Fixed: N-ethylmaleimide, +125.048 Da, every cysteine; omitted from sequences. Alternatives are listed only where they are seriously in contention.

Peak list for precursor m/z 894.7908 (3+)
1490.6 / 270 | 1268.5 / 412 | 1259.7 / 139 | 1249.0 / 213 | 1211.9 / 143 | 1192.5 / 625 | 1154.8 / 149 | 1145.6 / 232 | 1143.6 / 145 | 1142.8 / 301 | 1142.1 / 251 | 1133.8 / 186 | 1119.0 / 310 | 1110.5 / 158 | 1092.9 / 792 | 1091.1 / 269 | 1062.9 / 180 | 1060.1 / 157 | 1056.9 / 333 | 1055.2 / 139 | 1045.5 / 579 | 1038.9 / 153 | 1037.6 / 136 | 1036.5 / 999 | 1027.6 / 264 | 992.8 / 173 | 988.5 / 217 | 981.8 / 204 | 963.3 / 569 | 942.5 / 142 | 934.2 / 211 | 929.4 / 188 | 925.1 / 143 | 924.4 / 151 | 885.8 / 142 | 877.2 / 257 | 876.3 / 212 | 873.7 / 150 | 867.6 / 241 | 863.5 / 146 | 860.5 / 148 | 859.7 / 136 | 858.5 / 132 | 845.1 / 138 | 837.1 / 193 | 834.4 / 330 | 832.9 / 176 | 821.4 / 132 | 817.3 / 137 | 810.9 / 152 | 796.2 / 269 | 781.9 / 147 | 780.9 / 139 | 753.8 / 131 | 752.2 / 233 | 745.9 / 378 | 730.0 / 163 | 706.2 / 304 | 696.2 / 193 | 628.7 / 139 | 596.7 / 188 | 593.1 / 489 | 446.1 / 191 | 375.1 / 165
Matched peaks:
  375.1 y3 +DIK
  446.1 y4 +A
  593.1 y5 +F
  706.2 y6 +I
  834.4 y7 +Q
  963.3 y8 +E
  1192.5 y10 +TQ
  596.7 y10++
  752.2 y13++ +PDV
  942.5 y16++ +QHD
  628.7 y16+++
  992.8 y17++ +T
  1036.5 y18++ +S
  1092.9 y19++ +L
  1142.8 y20++ +V
  696.2 b13++
  1490.6 b14 +V
  745.9 b14++
  796.2 b15++ +T
  860.5 b16++ +Q
  925.1 b17++ +E
  1045.5 b19++ +QI
  1119.0 b20++ +F
  1211.9 b22++ +AD
  1268.5 b23++ +I
  817.3 y7-NH3
  1145.6 b21-H2O++
Candidate: LDAVVLSTQHDPDVTQEQIFADIK
How sure: very strong, 99%
Runners-up: none
Mods: none; Monoisotopic mass: 2681.3548 Da; Precursor mass error: -1.6 ppm; Matched intensity: 57%; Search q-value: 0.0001; Residues whose order the peaks leave open: L1-V4, Q9-D11, P12-D13

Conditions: The protein sample was treated with trypsin for digestion. The measurements used Orbitrap Fusion Lumos as the mass spectrometer and CID for fragmentation. Fragment tolerance: 0.5 m/z.